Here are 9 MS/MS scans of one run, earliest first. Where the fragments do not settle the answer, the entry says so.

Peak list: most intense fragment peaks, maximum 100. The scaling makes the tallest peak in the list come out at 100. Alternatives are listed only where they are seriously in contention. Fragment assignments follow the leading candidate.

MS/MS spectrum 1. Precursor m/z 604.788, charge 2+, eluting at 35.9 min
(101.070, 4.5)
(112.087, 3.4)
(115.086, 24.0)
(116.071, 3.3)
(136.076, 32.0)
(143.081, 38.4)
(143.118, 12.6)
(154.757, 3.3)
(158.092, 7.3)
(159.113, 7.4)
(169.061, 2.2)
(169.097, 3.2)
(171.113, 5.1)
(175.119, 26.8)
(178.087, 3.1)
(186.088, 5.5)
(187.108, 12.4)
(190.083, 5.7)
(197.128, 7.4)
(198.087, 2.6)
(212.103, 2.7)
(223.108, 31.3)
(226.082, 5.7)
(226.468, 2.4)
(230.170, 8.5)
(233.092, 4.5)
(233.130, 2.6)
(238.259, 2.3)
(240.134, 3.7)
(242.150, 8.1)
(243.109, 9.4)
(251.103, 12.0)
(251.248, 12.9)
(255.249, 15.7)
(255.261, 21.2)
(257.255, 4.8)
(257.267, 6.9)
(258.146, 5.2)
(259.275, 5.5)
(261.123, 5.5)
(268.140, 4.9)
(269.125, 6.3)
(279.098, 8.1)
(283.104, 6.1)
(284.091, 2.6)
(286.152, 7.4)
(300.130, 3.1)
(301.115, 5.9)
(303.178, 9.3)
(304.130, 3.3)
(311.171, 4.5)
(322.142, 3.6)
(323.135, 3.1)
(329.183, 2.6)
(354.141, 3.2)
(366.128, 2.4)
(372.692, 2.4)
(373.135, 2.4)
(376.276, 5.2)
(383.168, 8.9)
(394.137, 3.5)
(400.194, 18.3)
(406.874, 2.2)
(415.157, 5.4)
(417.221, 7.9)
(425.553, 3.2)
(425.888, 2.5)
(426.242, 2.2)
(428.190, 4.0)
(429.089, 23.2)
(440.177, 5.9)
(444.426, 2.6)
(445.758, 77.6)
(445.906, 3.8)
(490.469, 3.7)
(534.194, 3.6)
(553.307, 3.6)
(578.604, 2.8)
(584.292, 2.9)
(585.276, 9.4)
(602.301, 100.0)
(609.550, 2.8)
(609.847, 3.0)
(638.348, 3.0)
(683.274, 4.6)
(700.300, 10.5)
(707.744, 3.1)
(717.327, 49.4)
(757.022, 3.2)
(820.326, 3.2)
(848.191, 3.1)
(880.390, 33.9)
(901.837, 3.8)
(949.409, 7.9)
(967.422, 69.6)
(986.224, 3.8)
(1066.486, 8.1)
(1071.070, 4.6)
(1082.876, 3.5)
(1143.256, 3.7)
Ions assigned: y1 +R (175.119), y2 +Q (303.178), y3 +N (417.221), y5 +GQ (602.301), y6 +D (717.327), y7 +Y (880.390), y8 +S (967.422), y9 +V (1066.486), b2 +AA (143.081), b3 +V (242.150), b4 +S (329.183), y1-NH3 (158.092), y2-NH3 (286.152), y3-NH3 (400.194), y5-NH3 (585.276), y6-NH3 (700.300), y8-H2O (949.409), b4-H2O (311.171), a2 (115.086), int(AV-CO) (143.118), int(VS-CO) (159.113), int(VS-H2O) (169.097), int(AV) (171.113), int(GQ) (186.088), int(VS) (187.108), int(SY-CO) (223.108), int(SY-H2O) (233.092), int(AVS-H2O) (240.134), int(QN) (243.109), int(SY) (251.103), int(AVS) (258.146), int(YD) (279.098), int(GQN) (300.130), int(DGQ) (301.115), int(SYD) (366.128), int(DGQN) (415.157), int(GQNQ) (428.190), immonium Q (101.070), immonium R-NH3 (112.087), immonium Y (136.076)
Sequence: AAVSYDGQNQR
Match confidence: 99%

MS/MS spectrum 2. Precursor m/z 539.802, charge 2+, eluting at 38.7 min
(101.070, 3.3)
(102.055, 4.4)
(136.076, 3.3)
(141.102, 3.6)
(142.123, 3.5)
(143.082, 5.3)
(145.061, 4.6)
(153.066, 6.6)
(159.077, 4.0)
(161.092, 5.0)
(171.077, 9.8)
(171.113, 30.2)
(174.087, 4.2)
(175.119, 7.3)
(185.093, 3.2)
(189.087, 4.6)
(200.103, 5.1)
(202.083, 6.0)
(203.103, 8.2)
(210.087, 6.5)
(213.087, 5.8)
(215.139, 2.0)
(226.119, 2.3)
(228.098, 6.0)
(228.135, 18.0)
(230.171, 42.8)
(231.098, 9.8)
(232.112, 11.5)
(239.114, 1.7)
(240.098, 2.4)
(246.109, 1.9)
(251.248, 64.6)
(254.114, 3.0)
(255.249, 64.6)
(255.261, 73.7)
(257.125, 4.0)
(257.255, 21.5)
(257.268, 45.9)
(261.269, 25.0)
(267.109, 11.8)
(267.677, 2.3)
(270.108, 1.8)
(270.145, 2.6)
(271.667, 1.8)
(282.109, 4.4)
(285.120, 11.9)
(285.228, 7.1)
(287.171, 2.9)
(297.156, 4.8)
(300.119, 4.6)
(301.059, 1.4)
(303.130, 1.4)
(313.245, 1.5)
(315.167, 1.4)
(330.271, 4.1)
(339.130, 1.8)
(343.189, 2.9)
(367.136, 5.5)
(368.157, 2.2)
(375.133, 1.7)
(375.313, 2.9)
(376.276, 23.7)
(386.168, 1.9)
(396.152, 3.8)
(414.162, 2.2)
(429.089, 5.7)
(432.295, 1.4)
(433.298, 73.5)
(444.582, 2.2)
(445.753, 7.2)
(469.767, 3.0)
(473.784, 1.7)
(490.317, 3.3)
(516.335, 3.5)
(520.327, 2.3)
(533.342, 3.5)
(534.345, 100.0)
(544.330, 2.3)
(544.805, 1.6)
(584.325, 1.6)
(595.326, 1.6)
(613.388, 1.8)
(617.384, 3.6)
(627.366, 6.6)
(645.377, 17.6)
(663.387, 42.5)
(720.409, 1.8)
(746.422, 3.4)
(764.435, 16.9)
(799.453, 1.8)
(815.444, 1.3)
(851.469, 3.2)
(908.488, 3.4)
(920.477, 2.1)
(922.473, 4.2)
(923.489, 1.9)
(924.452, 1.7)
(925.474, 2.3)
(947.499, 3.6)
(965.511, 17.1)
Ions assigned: y1 +K(+229.16) (376.276), y2 +G (433.298), y3 +T (534.345), y4 +E (663.387), y5 +T (764.435), y6 +S (851.469), y7 +G (908.488), y8 +G (965.511), b2 +IG (171.113), b3 +G (228.135), b4 +S (315.167), y3-H2O (516.335), y4-H2O (645.377), y5-H2O (746.422), y8-H2O (947.499), b4-H2O (297.156), a4 (287.171), int(GGS) (202.083), int(GST-H2O) (228.098), int(GST) (246.109), int(GGST) (303.130), immonium E (102.055), tag ion (230.171)
Sequence: IGGSTETGK(+229.16)
Match confidence: 99%

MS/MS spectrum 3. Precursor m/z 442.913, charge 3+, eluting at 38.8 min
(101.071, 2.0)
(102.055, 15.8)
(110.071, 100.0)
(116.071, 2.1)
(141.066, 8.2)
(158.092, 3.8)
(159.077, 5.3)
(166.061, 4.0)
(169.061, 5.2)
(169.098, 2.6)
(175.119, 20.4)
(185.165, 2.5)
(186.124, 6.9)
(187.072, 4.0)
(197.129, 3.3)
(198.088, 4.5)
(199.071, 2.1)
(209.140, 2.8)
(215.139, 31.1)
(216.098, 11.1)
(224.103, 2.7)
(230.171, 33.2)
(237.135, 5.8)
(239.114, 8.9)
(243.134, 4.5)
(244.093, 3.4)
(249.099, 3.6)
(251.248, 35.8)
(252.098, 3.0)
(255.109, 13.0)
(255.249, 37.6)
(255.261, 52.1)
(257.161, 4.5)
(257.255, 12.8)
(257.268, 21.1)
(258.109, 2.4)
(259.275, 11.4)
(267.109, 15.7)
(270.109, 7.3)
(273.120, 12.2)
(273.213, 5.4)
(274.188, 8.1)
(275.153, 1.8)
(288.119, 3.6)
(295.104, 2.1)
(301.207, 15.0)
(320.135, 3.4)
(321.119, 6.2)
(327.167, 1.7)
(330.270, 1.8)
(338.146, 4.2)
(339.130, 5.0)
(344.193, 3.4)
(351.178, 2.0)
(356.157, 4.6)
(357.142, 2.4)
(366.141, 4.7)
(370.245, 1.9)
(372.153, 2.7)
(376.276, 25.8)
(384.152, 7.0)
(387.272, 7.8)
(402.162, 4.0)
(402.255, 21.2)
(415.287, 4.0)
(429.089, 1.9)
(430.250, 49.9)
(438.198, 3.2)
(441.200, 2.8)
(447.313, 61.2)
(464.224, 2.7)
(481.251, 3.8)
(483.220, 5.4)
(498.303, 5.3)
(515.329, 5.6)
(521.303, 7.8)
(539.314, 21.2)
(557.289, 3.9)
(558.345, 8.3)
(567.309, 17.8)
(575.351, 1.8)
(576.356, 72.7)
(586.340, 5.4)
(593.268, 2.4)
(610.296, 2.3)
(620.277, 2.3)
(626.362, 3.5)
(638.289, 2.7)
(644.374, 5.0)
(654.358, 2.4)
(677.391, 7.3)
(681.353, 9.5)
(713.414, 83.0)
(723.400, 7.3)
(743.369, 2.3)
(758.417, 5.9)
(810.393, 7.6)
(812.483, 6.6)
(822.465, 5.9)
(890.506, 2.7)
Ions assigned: y1 +R (175.119), y2 +V (274.188), y3 +L (387.272), y4 +Q (515.329), y5 +E (644.374), y6 +N (758.417), b1 +(+229.16)-A (301.207), b2 +E (430.250), b3 +H (567.309), b4 +N (681.353), b5 +E (810.393), y1-NH3 (158.092), y2-NH3 (257.161), y3-NH3 (370.245), y4-NH3 (498.303), y5-H2O (626.362), b3-H2O++ (275.153), a1 (273.213), a2 (402.255), a3 (539.314), int(NEQ) (372.153), immonium Q (101.071), immonium E (102.055), immonium H (110.071), tag ion (230.171)
Sequence: (+229.16)-AEHNEQLVR as its M+2 isotope
Match confidence: 99%

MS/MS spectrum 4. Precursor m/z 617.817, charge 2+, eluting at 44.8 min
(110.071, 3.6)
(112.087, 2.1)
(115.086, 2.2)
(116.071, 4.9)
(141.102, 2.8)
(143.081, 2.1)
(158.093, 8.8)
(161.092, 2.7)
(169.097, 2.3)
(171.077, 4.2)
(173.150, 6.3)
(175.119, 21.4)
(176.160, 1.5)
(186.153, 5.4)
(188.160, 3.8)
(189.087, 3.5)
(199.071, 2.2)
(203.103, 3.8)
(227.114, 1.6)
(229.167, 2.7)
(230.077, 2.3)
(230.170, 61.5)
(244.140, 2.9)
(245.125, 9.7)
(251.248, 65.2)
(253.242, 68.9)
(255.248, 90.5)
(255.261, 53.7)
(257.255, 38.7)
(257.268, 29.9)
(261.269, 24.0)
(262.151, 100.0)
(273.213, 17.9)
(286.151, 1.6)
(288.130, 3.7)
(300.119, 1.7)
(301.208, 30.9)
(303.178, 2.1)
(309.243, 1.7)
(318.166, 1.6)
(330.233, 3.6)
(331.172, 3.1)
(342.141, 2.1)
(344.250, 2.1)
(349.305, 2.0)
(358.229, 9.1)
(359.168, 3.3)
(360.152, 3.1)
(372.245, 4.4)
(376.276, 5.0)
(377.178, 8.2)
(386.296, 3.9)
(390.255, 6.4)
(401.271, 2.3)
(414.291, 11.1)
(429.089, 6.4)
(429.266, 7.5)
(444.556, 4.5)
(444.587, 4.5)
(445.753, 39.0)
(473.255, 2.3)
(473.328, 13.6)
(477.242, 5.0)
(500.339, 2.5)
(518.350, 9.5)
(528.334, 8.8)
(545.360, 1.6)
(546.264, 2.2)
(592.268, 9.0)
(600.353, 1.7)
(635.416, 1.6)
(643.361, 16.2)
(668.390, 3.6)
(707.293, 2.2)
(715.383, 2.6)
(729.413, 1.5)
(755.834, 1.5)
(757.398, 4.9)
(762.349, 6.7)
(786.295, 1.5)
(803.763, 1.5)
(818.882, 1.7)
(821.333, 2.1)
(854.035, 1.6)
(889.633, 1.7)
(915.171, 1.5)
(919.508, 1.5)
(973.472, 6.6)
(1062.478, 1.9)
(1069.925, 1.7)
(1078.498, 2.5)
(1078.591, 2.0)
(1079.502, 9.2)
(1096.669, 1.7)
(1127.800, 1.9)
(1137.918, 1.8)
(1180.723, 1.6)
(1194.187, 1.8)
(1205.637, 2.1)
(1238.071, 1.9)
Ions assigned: y1 +R (175.119), y2 +S (262.151), y3 +N(+0.98) (377.178), y5 +NT (592.268), y6 +D (707.293), y7 +N (821.333), b1 +(+229.16)-A (301.208), b2 +I (414.291), b3 +N (528.334), b4 +D (643.361), b5 +N (757.398), b7 +TN(+0.98) (973.472), y1-NH3 (158.093), y2-H2O (244.140), y2-NH3 (245.125), y3-H2O (359.168), y3-NH3 (360.152), a1 (273.213), a2 (386.296), a3 (500.339), a5 (729.413), immonium R-NH3 (112.087), tag ion (230.170)
Sequence: (+229.16)-AINDNTN(+0.98)SR
Match confidence: 99%

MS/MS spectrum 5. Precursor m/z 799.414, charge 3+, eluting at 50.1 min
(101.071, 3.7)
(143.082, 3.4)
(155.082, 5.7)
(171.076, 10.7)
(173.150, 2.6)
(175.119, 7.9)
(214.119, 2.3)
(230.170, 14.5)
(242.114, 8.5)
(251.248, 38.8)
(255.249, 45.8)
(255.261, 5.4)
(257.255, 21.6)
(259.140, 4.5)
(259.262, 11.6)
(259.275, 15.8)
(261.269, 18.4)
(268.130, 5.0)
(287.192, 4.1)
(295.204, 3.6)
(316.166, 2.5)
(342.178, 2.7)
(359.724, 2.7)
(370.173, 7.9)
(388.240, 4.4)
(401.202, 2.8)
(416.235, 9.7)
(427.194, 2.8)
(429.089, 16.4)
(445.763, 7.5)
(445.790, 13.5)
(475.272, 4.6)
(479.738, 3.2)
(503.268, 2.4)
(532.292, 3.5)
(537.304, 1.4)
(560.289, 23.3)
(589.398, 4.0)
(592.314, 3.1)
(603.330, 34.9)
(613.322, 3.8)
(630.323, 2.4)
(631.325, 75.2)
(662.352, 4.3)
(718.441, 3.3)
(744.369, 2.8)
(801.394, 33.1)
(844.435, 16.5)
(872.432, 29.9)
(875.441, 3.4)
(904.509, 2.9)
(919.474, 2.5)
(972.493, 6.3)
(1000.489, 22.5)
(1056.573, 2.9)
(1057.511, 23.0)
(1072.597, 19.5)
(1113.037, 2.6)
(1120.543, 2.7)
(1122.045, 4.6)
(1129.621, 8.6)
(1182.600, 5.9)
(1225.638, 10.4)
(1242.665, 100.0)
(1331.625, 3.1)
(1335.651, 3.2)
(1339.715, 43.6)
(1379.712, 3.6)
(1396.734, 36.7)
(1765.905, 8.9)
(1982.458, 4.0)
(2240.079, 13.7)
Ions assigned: y1 +R (175.119), y3 +GK(+229.16) (589.398), y3++ (295.204), y4 +E (718.441), y4++ (359.724), y6 +GE (904.509), y8 +PA (1072.597), y9 +G (1129.621), y10 +P(+15.99) (1242.665), y11 +P (1339.715), y12 +G (1396.734), y16 (1765.905), b1 +(+229.16)-G (287.192), b2 +E (416.235), b3 +S (503.268), b4 +G (560.289), b5 +A (631.325), b6 +P(+15.99) (744.369), b7 +G (801.394), b8 +A (872.432), b9 +Q (1000.489), b10 +G (1057.511), y10-NH3 (1225.638), y12-NH3 (1379.712), a2 (388.240), a3 (475.272), a4 (532.292), a5 (603.330), a8 (844.435), a9 (972.493), int(P(+15.99)G-CO) (143.082), int(GP) (155.082), int(P(+15.99)G) (171.076), int(GAP(+15.99)) (242.114), int(GPP(+15.99)) (268.130), int(P(+15.99)GAQ) (370.173), int(P(+15.99)GAQG) (427.194), immonium Q (101.071), tag ion (230.170)
Sequence: (+229.16)-GESGAP(+15.99)GAQGPP(+15.99)GPAGEEGK(+229.16)R
Match confidence: 90%

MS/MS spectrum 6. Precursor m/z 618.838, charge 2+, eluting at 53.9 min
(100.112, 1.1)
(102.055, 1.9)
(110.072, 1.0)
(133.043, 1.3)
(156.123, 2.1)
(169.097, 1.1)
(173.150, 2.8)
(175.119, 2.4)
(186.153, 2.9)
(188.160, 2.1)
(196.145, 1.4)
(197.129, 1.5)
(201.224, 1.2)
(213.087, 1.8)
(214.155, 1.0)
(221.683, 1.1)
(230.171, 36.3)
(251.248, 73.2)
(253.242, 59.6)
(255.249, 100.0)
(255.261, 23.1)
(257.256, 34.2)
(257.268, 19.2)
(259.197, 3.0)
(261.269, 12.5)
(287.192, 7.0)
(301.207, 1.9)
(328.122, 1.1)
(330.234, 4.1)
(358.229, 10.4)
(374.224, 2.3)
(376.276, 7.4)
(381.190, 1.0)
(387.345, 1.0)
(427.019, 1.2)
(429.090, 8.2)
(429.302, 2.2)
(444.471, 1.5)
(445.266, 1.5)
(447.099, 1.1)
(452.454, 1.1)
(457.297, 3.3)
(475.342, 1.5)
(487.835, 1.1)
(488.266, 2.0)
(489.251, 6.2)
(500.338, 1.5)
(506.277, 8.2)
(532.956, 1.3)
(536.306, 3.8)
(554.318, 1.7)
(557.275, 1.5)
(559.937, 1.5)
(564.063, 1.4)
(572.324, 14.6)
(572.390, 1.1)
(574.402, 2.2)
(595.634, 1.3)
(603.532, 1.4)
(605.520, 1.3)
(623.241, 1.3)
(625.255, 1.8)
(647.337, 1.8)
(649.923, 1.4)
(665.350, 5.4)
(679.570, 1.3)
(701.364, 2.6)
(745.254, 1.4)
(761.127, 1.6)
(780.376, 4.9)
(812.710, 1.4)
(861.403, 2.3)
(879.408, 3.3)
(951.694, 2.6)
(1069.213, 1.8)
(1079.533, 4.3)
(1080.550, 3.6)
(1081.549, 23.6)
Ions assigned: y1 +K(+229.16) (376.276), y2 +C(+57.02) (536.306), y3 +E (665.350), y4 +D (780.376), b1 +(+229.16)-G (287.192), b2 +A (358.229), b3 +V (457.297), b4 +D (572.324), b5 +E (701.364), b6 +C(+57.02) (861.403), y3-H2O (647.337), b4-H2O (554.318), a1 (259.197), a2 (330.234), a3 (429.302), immonium E (102.055), immonium C(cam) (133.043), tag ion (230.171)
Sequence: (+229.16)-GAVDEC(+57.02)K(+229.16)
Match confidence: 75%

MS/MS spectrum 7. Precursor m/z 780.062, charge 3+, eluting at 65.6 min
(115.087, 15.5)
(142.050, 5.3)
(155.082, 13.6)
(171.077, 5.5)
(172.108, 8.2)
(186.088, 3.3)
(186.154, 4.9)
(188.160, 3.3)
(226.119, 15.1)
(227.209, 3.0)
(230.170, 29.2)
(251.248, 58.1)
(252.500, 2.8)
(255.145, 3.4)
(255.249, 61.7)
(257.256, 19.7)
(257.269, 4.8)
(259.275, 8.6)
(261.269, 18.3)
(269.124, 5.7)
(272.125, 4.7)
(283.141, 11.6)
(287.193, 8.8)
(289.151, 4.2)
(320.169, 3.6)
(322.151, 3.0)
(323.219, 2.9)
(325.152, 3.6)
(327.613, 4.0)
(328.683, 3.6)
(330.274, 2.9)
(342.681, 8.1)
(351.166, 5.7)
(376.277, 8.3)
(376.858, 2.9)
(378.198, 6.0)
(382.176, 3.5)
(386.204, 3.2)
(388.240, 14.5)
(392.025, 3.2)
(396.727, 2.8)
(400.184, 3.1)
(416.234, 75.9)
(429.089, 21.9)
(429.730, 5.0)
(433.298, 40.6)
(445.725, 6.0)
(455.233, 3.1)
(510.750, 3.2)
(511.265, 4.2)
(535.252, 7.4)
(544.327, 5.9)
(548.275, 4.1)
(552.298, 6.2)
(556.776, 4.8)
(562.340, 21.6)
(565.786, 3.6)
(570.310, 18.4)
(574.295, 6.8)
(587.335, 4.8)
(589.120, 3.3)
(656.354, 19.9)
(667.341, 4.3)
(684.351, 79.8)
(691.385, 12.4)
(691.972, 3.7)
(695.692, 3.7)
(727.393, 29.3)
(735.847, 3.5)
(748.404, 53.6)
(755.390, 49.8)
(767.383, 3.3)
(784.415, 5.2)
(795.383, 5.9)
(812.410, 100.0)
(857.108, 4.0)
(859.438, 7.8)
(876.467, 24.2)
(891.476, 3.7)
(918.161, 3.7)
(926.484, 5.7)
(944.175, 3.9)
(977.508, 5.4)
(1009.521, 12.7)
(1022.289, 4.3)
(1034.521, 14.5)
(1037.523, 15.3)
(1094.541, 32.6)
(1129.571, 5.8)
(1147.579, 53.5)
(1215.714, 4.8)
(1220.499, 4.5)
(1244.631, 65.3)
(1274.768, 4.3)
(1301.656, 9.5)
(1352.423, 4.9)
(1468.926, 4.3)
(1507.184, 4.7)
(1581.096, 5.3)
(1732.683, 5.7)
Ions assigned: y1 +K(+229.16) (376.277), y2 +G (433.298), y3 +E (562.340), y4 +E (691.385), y5 +G (748.404), y6 +Q (876.467), y7 +T (977.508), y8 +G (1034.521), y9 +P(+15.99) (1147.579), y9++ (574.295), y10 +P (1244.631), y11 +G (1301.656), b1 +(+229.16)-G (287.193), b2 +E (416.234), b4 +PG (570.310), b5 +N (684.351), b6 +A (755.390), b7 +G (812.410), b9 +PQ (1037.523), b10 +G (1094.541), y3-H2O (544.327), y6-NH3 (859.438), y6-H2O++ (429.730), y9-H2O (1129.571), y9-NH3++ (565.786), b4-H2O (552.298), b7-NH3 (795.383), a2 (388.240), a5 (656.354), a6 (727.393), a7 (784.415), a9 (1009.521), int(PG) (155.082), int(P(+15.99)G) (171.077), int(NA) (186.088), int(PQ) (226.119), int(PGN) (269.124), int(P(+15.99)GT) (272.125), int(GPQ) (283.141), int(GPP(+15.99)G) (325.152), int(P(+15.99)GTQ) (400.184), tag ion (230.170)
Sequence: (+229.16)-GEPGNAGPQGPP(+15.99)GTQGEEGK(+229.16)
Match confidence: 90%

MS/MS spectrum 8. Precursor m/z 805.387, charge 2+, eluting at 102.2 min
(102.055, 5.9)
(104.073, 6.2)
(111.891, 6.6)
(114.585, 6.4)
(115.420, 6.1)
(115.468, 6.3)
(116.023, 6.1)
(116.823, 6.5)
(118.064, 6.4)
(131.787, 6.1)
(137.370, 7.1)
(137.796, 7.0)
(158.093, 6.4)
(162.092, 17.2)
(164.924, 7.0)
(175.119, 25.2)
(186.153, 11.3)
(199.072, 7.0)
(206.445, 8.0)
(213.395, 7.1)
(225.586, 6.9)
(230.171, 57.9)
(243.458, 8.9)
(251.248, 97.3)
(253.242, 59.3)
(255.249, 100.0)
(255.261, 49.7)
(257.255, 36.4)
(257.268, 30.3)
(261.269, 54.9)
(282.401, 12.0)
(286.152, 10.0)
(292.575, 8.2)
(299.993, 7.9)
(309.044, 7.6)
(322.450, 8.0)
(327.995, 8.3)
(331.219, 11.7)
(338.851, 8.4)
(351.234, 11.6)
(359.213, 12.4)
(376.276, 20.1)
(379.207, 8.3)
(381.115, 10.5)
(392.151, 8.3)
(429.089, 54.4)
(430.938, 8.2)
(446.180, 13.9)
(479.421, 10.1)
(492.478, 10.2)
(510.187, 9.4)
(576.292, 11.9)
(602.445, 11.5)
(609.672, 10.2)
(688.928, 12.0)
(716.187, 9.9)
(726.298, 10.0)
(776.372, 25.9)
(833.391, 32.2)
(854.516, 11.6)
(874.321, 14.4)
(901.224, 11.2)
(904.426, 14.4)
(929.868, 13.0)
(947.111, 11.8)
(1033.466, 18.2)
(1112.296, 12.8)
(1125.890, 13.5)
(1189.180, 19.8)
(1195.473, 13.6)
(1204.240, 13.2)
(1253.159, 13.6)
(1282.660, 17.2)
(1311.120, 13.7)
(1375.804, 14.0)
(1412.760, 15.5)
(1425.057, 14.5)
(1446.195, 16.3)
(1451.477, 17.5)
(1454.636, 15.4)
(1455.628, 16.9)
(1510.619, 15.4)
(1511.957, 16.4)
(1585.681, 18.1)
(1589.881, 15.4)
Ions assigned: y1 +R (175.119), y4 +LC(+57.02)Q (576.292), y6 +AE (776.372), b1 +(+229.16)-E (359.213), b5 (833.391), b6 +A (904.426), b7 +E (1033.466), y1-NH3 (158.093), y2-NH3 (286.152), y3-NH3 (446.180), a1 (331.219), immonium E (102.055), tag ion (230.171)
Sequence: (+229.16)-ELMDDAELC(+57.02)QR as its M+1 isotope
Match confidence: 60%

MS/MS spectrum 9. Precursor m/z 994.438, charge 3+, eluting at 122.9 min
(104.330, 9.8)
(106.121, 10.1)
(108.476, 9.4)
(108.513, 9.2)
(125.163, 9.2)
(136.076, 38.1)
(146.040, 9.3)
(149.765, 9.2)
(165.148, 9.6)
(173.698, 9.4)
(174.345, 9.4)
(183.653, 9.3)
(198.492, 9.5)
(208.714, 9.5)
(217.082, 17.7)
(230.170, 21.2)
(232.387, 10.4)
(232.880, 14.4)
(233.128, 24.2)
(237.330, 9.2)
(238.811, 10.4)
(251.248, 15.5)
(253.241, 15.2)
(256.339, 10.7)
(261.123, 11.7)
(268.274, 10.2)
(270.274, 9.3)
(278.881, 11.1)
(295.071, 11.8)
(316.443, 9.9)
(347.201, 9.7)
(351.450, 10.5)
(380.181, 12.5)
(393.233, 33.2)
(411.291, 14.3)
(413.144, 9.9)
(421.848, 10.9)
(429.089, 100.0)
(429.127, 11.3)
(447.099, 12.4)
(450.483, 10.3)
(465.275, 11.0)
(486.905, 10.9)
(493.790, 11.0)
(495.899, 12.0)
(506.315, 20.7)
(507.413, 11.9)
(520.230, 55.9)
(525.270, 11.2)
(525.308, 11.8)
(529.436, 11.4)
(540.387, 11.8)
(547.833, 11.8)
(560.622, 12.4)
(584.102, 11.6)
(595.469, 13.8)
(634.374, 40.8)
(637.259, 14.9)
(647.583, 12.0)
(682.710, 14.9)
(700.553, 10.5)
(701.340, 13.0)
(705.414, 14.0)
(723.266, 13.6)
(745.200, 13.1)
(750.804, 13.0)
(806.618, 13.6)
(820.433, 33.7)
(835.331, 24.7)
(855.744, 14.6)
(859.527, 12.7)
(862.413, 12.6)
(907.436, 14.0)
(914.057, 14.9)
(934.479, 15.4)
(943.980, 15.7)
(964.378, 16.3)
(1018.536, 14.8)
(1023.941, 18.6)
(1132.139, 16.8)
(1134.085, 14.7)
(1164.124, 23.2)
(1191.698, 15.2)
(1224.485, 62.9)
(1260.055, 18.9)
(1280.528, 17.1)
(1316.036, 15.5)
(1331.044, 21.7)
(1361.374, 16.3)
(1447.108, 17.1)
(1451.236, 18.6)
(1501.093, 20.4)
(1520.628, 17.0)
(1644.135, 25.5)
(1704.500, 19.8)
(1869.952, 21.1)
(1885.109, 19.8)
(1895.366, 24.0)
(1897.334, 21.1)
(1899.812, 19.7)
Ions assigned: y4 (520.230), y7 +AED (835.331), y8 +E (964.378), y10 +PY (1224.485), b1 +(+229.16)-Y (393.233), b2 +I (506.315), b3 +Q (634.374), b4 +A (705.414), b5 +N(+0.98) (820.433), b7 +GG (934.479), immonium Y (136.076), tag ion (230.170)
Sequence: (+229.16)-YIQAN(+0.98)GGIDTEDSYPYEAEDGQC(+57.02)R
Match confidence: 85%

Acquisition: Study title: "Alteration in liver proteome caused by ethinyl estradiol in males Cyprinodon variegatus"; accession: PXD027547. This one is from Cyprinodon variegatus. The study asks how the synthetic estrogen ethinyl estradiol changes the liver proteome of adult male sheepshead minnow. Fish were exposed to 100 ng/L ethinyl estradiol or a DMSO solvent control for 7 days. Five pools per treatment, each of three fish, were labelled in one TMT10-plex set and split into 8 fractions. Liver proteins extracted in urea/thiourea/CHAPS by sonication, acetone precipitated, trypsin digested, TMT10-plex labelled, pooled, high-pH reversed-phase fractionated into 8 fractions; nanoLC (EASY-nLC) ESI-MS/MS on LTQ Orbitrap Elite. Sample conditions: run type: fraction series; material: liver; sex: male; TMT mix: 5 ethinyl estradiol 100 ng/L pools and 5 solvent control (DMSO) pools; time: 7 days exposure. Digested with trypsin. Instrument for these spectra: LTQ Orbitrap Elite.